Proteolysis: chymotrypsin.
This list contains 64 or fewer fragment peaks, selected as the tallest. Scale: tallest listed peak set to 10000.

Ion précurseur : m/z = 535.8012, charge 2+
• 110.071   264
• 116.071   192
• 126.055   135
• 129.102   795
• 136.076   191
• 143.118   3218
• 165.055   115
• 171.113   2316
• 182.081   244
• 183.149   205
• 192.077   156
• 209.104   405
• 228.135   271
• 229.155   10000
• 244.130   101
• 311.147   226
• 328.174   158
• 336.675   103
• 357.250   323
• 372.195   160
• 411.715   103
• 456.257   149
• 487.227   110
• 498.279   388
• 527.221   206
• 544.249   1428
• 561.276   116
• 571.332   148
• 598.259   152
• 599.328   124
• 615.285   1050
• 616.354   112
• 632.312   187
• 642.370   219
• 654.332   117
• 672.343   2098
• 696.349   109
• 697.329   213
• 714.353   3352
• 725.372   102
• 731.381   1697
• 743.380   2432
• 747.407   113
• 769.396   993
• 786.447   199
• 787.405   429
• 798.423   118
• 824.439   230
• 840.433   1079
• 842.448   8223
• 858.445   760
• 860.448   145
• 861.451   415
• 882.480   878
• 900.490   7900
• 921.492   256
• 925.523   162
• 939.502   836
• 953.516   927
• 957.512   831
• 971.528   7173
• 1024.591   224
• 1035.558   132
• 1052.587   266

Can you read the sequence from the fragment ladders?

The precursor, m/z 535.8012 with charge state 2+, has neutral mass 1069.588 Da.

The y ions, taken from the C-terminus, build up from water plus a proton (19.018):
y2 229.155: +210.137 = maybe L/I + P; order not shown
y3 357.250: +128.095 = K
y ion 786.447: +429.197 = an unresolved gap
y ion 900.490: +114.043 = perhaps N, or G + G
y ion 971.528: +71.038 = A
The gap from the last y ion to the whole peptide (MH+) is 99.07, which corresponds to V

b ions read from the N-terminal end; the starting point is a proton (1.007):
b2 171.113: +170.106 = maybe A + V, or G + L/I; order not shown
b3 228.135: +57.022 = G
b ion 498.279: +270.144 = maybe N + R; order not shown
b ion 599.328: +101.049 = T
b ion 714.353: +115.025 = D
b ion 842.448: +128.095 = K
b ion 939.502: +97.054 = P
MH+ less water exceeds the last b ion by 113.08, corresponding to L/I

Given the precursor mass, the b ion at 228.135 and the y ion at 786.447 break bonds that are 57.02 apart: G
Given the precursor mass, the b ion at 498.279 and the y ion at 786.447 break bonds that are 213.12 apart: maybe G + R, or N + V; order not shown

Partial sequence: VAGG[gap 213.12]TDKPL. Leu and Ile weigh the same, so both are written L.

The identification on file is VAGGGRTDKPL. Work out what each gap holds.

- GR: calculated 213.123, observed 213.12
The whole peptide comes to 1069.588 Da, against 1069.588 measured.

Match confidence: 99%
Peak assignments: [(143.118, "a2"), (171.113, "b2"), (228.135, "b3"), (229.155, "y2"), (244.130, "int DK"), (328.174, "int GGGR"), (357.250, "y3"), (498.279, "b6"), (571.332, "a7"), (599.328, "b7"), (696.349, "b8-H2O"), (697.329, "b8-NH3"), (714.353, "b8"), (786.447, "y7"), (824.439, "b9-H2O"), (842.448, "b9"), (882.480, "y9-H2O"), (900.490, "y9"), (921.492, "b10-H2O"), (939.502, "b10"), (953.516, "y10-H2O"), (971.528, "y10")]